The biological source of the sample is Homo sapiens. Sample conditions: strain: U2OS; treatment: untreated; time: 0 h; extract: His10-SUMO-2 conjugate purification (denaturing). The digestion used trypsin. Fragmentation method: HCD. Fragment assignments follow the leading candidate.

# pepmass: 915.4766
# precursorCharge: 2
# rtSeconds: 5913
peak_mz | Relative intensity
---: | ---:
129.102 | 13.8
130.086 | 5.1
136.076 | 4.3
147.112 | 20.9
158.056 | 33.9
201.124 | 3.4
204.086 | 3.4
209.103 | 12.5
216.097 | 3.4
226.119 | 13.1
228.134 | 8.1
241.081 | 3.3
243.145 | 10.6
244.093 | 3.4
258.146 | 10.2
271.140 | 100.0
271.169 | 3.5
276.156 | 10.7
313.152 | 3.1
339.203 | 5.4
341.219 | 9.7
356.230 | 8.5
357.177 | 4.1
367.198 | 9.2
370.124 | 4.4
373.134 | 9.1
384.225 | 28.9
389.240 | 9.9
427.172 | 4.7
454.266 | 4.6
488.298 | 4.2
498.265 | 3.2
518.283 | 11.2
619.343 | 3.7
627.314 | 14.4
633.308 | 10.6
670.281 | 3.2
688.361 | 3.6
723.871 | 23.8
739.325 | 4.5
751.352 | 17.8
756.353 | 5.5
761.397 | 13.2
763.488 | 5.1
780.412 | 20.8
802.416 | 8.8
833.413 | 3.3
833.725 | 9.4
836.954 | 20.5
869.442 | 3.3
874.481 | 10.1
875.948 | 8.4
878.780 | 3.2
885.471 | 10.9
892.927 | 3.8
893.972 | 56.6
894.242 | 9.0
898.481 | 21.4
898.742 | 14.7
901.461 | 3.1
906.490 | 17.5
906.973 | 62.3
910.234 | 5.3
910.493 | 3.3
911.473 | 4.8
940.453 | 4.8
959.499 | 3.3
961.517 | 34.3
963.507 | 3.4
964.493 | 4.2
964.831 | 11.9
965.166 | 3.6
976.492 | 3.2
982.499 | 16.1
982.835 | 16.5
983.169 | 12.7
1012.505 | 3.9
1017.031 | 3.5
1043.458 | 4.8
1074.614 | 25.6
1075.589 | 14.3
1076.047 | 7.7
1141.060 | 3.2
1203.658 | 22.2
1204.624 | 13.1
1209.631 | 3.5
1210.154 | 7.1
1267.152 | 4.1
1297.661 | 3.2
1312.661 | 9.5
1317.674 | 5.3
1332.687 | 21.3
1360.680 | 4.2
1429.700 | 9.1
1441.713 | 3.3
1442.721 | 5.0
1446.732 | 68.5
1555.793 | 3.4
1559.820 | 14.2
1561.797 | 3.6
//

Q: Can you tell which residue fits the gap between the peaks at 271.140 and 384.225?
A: The distance between the peaks is 113.085, which fits the residue mass of leucine or isoleucine (L/I), 113.084.

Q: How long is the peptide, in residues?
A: 15 residues in total.

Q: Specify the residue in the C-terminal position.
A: Lysine (K)

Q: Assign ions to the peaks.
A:
* 129.102 = y1-H2O
* 130.086 = y1-NH3
* 147.112 = y1
* 158.056 = b1
* 201.124 = LS internal
* 216.097 = NE-CO internal
* 228.134 = IN internal
* 243.145 = a2
* 244.093 = NE internal
* 258.146 = y2-H2O
* 271.140 = b2
* 276.156 = y2
* 341.219 = LIN internal
* 356.230 = a3
* 357.177 = INE internal
* 367.198 = b3-NH3
* 373.134 = NEE internal
* 384.225 = b3
* 389.240 = y3
* 498.265 = b4
* 518.283 = y4
* 627.314 = b5
* 633.308 = y5
* 723.871 = y12^2
* 739.325 = b6-NH3
* 756.353 = b6
* 761.397 = y6
* 780.412 = y13^2
* 833.413 = b14-H2O^2
* 836.954 = y14^2
* 869.442 = b7
* 874.481 = y7
* 906.973 = p-NH3^2
* 961.517 = y8
* 1074.614 = y9
* 1203.658 = y10
* 1312.661 = b11
* 1332.687 = y11
* 1429.700 = y12-NH3
* 1441.713 = b12
* 1442.721 = b12 M+1
* 1446.732 = y12
* 1559.820 = y13

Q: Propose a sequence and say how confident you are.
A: (carb)-NLINEELSLKDELEK (confidence 99%)

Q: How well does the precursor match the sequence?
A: The calculated m/z equals 915.4782; accordingly, the error equals -1.7 ppm.